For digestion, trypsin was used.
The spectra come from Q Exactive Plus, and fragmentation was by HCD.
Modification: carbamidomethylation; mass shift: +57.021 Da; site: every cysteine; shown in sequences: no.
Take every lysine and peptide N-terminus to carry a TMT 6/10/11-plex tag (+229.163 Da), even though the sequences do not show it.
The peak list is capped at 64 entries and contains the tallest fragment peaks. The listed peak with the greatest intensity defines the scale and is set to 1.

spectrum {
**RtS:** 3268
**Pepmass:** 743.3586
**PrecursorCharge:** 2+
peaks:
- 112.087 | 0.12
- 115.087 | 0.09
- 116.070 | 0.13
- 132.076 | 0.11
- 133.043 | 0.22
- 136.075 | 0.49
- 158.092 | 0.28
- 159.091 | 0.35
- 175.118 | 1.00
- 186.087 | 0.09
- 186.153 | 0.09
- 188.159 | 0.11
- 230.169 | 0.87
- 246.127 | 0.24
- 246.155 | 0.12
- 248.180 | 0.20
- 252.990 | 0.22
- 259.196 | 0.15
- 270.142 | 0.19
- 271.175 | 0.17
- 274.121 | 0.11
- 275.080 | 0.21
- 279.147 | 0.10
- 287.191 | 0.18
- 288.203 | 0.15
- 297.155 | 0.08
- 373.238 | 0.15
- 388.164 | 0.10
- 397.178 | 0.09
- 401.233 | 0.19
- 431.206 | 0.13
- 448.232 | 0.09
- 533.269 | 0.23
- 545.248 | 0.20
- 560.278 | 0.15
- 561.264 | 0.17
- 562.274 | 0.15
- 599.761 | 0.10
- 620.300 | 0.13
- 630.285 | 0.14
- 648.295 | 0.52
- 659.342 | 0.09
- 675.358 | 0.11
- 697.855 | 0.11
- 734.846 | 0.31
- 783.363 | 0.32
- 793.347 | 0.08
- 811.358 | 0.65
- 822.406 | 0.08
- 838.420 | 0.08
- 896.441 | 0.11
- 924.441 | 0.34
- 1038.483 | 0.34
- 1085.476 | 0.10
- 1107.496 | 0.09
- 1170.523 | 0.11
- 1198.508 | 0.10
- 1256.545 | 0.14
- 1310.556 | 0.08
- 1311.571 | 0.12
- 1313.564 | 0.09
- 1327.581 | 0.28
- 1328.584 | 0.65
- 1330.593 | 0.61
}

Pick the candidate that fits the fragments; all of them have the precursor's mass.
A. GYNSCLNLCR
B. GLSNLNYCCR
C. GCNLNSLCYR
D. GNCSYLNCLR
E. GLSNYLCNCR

Option: D; peptide: GNCSYLNCLR.

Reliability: confident
Ions assigned: 112.087: immonium R-NH3, 133.043: immonium C(cam), 136.075: immonium Y, 158.092: y1-NH3, 175.118: y1, 230.169: intact tag, 246.127: int CL-CO, 259.196: a1, 271.175: y2-NH3, 274.121: int CL, 275.080: int NC, 287.191: b1, 288.203: y2, 373.238: a2, 388.164: int LNC, 401.233: b2, 431.206: y3-NH3, 448.232: y3, 533.269: a3, 545.248: y4-NH3, 561.264: b3, 562.274: y4, 620.300: a4, 630.285: b4-H2O, 648.295: b4, 675.358: y5, 734.846: parent-NH3^2+, 783.363: a5, 793.347: b5-H2O, 811.358: b5, 838.420: y6, 896.441: a6, 924.441: b6, 1038.483: b7, 1085.476: y8, 1170.523: a8, 1198.508: b8